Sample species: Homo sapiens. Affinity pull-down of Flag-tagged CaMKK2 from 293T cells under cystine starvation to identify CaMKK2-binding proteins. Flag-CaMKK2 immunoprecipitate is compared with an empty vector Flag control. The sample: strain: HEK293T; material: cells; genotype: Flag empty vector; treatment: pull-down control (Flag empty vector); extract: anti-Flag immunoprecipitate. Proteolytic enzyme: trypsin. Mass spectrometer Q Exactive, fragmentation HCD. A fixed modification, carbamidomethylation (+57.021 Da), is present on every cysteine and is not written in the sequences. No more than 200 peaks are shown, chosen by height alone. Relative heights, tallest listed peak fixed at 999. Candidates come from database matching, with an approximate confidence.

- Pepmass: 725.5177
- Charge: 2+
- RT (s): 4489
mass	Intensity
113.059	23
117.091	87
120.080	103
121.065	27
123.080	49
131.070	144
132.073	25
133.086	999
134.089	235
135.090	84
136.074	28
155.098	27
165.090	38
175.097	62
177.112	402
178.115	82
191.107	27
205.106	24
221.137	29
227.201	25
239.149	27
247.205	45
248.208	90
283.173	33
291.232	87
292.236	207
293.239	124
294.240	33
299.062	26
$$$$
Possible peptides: not identified
Precursor neutral mass: 1449.021 Da